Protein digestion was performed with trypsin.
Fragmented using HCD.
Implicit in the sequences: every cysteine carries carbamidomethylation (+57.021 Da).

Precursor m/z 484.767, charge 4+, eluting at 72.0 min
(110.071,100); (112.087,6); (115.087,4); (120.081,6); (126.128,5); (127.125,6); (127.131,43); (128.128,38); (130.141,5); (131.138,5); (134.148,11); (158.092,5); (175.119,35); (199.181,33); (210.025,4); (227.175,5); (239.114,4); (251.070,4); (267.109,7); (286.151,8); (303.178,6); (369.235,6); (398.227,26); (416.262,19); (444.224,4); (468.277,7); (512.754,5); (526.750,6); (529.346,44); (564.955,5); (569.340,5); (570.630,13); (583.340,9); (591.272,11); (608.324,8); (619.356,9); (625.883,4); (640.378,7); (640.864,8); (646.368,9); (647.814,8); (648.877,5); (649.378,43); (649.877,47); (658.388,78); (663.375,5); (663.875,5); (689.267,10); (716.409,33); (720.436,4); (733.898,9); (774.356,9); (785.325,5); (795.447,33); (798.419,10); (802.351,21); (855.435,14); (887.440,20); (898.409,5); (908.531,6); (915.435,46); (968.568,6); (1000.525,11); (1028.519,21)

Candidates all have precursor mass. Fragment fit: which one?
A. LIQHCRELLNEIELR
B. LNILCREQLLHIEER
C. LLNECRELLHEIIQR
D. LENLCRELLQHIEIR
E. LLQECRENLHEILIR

C

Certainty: 0.99
Assigned peaks: 110.071 Imm-H, 112.087 Imm-R-NH3, 158.092 y1-NH3, 175.119 y1, 199.181 a2, 227.175 b2, 239.114 int(HE-CO), 267.109 int(HE), 286.151 y2-NH3, 303.178 y2, 398.227 y6++, 416.262 y3, 529.346 y4, 570.630 y13+++, 608.324 y14+++, 640.378 y5-H2O, 658.388 y5, 733.898 y11++, 795.447 y6, 798.419 y12++, 855.435 y13++, 887.440 a7, 898.409 b7-NH3, 908.531 y7, 915.435 b7, 1000.525 a8, 1028.519 b8